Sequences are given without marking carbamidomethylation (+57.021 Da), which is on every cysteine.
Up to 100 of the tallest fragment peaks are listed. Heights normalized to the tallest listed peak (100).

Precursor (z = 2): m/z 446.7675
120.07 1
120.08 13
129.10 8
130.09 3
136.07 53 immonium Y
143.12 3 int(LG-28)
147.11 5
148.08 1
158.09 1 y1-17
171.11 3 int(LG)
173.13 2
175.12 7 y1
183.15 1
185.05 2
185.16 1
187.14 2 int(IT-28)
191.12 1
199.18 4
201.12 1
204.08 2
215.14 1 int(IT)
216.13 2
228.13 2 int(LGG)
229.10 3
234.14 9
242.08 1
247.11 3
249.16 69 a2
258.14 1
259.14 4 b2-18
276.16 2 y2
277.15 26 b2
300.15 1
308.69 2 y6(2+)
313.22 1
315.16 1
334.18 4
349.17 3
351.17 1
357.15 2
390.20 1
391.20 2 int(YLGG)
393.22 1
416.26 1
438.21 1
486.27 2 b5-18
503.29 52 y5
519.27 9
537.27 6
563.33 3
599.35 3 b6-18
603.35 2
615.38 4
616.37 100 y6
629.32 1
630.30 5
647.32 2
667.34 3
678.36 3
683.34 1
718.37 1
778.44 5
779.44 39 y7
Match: IYLGGITR [high, 90%]
PTMs: none; Formula: C41H69N11O11; Explained intensity: 75%; Cleavages seen: 5 of 7; Precursor neutral mass: 891.520 Da

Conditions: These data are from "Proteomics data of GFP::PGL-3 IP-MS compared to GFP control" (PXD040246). Source species: Caenorhabditis elegans. Recorded for this sample: material: embryos; treatment: heat stress (26 °C); extract: GFP-Trap immunoprecipitation. Proteolysis was carried out with trypsin. Instrument: Orbitrap Exploris 480, HCD.